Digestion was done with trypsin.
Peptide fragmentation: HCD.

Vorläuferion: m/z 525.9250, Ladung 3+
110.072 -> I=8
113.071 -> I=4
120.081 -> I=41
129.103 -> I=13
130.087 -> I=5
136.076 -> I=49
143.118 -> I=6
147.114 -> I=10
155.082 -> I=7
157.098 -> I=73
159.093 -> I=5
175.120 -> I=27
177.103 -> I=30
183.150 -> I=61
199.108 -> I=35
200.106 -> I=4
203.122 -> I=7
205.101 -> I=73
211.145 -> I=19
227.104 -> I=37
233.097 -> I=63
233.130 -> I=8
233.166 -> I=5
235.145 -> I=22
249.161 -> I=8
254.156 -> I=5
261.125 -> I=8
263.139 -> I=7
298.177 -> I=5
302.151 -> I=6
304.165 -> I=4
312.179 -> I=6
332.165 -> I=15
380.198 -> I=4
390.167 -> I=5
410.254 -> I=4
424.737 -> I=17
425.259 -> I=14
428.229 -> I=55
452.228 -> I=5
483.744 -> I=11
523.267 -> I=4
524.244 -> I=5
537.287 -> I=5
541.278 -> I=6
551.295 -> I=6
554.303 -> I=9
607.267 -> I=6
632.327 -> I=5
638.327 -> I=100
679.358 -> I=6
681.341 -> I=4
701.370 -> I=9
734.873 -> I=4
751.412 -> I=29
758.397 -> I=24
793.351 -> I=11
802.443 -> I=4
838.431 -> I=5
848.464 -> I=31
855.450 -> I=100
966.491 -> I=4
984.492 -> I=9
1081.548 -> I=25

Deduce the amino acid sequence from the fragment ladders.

The precursor m/z of 525.9250 at charge 3+ translates to a neutral mass of 1574.753 Da.

y ions read from the C-terminal end; the starting point is water plus a proton (19.018):
y1 175.120: +156.102 = R
y2 312.179: +137.059 = H
y3 425.259: +113.080 = L/I
y4 554.303: +129.044 = E
y5 701.370: +147.067 = F
y6 758.397: +57.027 = G
y7 855.450: +97.053 = P
y8 984.492: +129.042 = E
y9 1081.548: +97.056 = P
From: last y ion; to: whole peptide (MH+); difference: 494.21 = an open gap

Stepping through the b ions from the N-terminus, beginning from a proton (1.007):
b2 233.097: +232.090 = a gap, perhaps M + T
b3 332.165: +99.068 = V

Across the two ladders, b 332.165 to the complement of y 1081.548: 163.05 = Y

Partial sequence: <gap 232.090>VYPEPGFELHR. Each L may be isoleucine.

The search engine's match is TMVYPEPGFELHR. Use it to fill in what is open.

232.090: TM, 232.088 by calculation
Whole peptide: calculated 1574.755 Da, measured 1574.753.

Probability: 0.99
Identified fragments:
immonium H	110.072
immonium F	120.081
immonium Y	136.076
PG internal	155.082
y1	175.120
PE-CO internal	199.108
a2	205.101
PE internal	227.104
b2	233.097
YP-CO internal	233.130
VY-CO internal	235.145
YP internal	261.125
VY internal	263.139
PGF internal	302.151
y2	312.179
b3	332.165
YPE internal	390.167
y3	425.259
y7(2+)	428.229
y8-H2O(2+)	483.744
y9(2+)	541.278
y4	554.303
PGFELH internal	681.341
y5	701.370
y6	758.397
y7-NH3	838.431
y7	855.450
y8-H2O	966.491
y8	984.492
y9	1081.548